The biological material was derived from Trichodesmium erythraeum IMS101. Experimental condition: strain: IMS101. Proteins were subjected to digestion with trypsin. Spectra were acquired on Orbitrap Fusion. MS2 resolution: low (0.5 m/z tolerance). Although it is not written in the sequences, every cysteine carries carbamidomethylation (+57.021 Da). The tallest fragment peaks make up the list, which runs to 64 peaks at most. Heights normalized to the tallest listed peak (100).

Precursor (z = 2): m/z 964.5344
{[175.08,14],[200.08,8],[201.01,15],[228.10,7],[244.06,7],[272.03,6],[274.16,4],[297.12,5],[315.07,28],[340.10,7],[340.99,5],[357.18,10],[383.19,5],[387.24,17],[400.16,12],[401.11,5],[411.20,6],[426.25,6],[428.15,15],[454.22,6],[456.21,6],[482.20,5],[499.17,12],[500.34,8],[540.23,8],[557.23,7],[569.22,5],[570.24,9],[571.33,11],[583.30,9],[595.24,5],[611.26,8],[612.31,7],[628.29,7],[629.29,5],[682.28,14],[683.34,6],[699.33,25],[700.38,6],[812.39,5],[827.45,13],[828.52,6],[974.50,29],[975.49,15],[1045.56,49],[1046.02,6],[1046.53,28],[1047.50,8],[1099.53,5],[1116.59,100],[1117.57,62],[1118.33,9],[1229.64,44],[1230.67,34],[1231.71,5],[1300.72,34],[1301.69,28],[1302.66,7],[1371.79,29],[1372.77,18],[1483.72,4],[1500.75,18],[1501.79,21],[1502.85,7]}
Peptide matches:
* AENIEAAIAAFQQALLVR | 0.99
Modifications: none
Theoretical neutral mass: 1927.0527 Da
Order taken from the database: A1-E2
Labelled peaks: 175.08: y1, 201.01: b2, 274.16: y2, 297.12: b3-18, 315.07: b3, 387.24: y3, 400.16: a4, 411.20: b4-17, 428.15: b4, 482.20: y4-18, 500.34: y4, 540.23: b5-17, 557.23: b5, 571.33: y5, 611.26: b6-17, 628.29: b6, 682.28: b7-17, 683.34: b7-17 iso1, 699.33: b7 or y6, 812.39: b8, 827.45: y7, 828.52: y7 iso1, 974.50: y8, 975.49: y8 iso1, 1045.56: y9, 1099.53: y10-17, 1116.59: y10, 1117.57: y10 iso1, 1229.64: y11, 1230.67: y11 iso1, 1300.72: y12, 1301.69: y12 iso1, 1371.79: y13, 1372.77: y13 iso1, 1483.72: y14-17, 1500.75: y14, 1501.79: y14 iso1